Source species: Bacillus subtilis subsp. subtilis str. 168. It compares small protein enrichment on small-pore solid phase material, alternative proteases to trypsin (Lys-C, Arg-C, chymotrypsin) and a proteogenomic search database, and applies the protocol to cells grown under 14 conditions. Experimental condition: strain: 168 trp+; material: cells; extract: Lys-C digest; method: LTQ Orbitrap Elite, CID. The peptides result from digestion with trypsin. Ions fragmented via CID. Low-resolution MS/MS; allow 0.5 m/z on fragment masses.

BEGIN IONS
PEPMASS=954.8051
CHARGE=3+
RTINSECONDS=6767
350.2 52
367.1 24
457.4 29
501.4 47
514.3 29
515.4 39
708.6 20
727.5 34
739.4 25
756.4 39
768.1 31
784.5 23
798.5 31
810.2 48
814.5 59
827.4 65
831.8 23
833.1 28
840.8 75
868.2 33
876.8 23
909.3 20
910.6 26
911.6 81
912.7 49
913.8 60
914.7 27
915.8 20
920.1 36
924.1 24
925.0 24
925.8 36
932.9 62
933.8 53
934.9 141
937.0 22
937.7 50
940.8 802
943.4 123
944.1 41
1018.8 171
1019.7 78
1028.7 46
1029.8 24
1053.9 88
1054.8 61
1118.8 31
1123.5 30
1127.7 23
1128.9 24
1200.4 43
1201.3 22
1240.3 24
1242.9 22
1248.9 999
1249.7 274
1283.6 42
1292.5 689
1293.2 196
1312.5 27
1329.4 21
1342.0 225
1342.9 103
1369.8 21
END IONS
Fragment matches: 501.4 [y4], 727.5 [y6], 814.5 [y7], 1028.7 [y9], 1127.7 [y10], 1242.9 [y11], 1018.8 [y17++], 1053.9 [y18++], 1118.8 [y19++], 1248.9 [y21++], 1292.5 [y22++], 1342.0 [y23++], 367.1 [b3], 756.4 [b6], 827.4 [b7], 1029.8 [y9 13C]
Rank 1: [Carbamyl]-HVSPYEAPEFEYQDVDVSLITPRK 85%
PTMs: carbamylation on the N-terminus | Formula: C129H192N32O42 | Theoretical neutral mass: 2861.3872 Da | Share of listed intensity explained: 45% | From protein: Succinate dehydrogenase flavoprotein subunit (sdhA, P08065) | Location: 553-576 | Protein's organism: Bacillus subtilis | Observed mass: 2861.393 Da